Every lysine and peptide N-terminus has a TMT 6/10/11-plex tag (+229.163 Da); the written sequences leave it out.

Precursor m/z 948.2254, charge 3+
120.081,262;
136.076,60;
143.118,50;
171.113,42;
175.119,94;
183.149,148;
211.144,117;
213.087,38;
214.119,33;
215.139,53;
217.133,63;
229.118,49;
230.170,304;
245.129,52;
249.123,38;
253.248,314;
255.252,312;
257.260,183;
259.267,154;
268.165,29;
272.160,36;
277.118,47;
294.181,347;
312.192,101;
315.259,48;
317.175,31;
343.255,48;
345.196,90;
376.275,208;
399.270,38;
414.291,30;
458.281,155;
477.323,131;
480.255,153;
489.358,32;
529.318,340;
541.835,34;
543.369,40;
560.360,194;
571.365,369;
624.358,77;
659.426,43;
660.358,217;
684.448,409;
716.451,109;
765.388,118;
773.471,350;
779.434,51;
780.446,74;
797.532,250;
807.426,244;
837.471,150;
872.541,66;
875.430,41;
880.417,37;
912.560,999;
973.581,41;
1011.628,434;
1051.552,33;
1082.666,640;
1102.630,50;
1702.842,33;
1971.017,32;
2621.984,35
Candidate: DILLLDVAPLTLGIETVGGVM[Oxidation]TK
Confidence: high
Next best: none in contention
Precursor error: +0.0 ppm
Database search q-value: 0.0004
Neutral mass: 2841.654 Da
Interpreted peaks: 143.12: int. VA-CO, 171.11: int. VA, 183.15: int. PL-CO, 211.14: int. PL, 214.12: int. VGG, 215.14: int. LT, 229.12: int. LD, 230.17: cleaved tag, 268.17: int. VAP, 272.16: int. TLG, 294.18: int. PLT-H2O, 312.19: int. PLT, 345.20: b1, 376.28: y1, 458.28: b2, 477.32: y2, 543.37: a3, 560.36: y3-CH4SO, 571.37: b3, 624.36: y3, 659.43: y4-CH4SO, 660.36: y11-NH3 2+, 684.45: b4, 716.45: y5-CH4SO, 773.47: y6-CH4SO, 780.45: y5, 797.53: b5, 837.47: y6, 872.54: y7-CH4SO, 912.56: b6, 973.58: y8-CH4SO, 1011.63: b7, 1082.67: b8, 1102.63: y9-CH4SO

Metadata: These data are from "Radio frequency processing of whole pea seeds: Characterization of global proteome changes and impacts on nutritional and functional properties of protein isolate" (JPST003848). The sample was prepared from Lathyrus oleraceus subsp. oleraceus. Sample conditions: material: seed protein isolate. The protease used was trypsin. Mass spectrometer used: Q Exactive.